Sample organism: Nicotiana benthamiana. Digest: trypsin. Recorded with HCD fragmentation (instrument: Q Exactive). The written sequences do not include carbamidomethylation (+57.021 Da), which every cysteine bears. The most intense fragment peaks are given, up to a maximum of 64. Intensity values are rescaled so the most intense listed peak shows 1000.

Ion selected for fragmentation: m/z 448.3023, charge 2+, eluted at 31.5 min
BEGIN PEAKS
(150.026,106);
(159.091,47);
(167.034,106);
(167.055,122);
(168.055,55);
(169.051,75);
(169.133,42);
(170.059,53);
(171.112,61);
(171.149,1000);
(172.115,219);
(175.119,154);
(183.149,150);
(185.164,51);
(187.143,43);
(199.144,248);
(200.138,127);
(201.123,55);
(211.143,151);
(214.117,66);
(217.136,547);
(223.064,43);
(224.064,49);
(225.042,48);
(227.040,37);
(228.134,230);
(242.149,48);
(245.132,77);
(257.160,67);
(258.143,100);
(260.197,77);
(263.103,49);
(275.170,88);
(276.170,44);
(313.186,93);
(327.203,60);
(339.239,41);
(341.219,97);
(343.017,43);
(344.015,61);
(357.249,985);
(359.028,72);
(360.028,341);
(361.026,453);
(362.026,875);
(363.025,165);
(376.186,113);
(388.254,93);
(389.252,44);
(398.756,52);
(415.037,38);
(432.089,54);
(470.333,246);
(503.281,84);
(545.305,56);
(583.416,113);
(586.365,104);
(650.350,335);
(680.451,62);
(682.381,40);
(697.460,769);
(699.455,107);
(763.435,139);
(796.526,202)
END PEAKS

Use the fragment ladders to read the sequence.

The precursor at m/z 448.3023 with charge 2+ has a neutral mass of 894.590 Da.

In the y series, reading runs from the C-terminus and begins at water plus a proton (19.018):
y2 260.197: +241.179 = possibly K + L/I
y3 357.249: +97.052 = P
y4 470.333: +113.084 = L/I
y5 583.416: +113.083 = L/I
y6 697.460: +114.044 = N
y7 796.526: +99.066 = V
MH+ - last y ion: 99.07 = V

Take a proton (1.007) as the start and read the b series from the N-terminus:
b2 199.144: +198.137 = perhaps V + V
b3 313.186: +114.042 = N

That gives VVNLLP[241.179 Da]; these steps do not settle the rest. Read L as L or I.

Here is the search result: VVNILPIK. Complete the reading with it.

241.179 Da is IK, whose residues add up to 241.179.
Whole peptide: calculated 894.590 Da, measured 894.590.

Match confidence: 99%
Fragment ions: a2 (171.149); b2 (199.144); y2 (260.197); b3 (313.186); internal VNI (327.203); y3-H2O (339.239); internal NIL (341.219); y3 (357.249); y4 (470.333); y5 (583.416); y6 (697.460); y7 (796.526)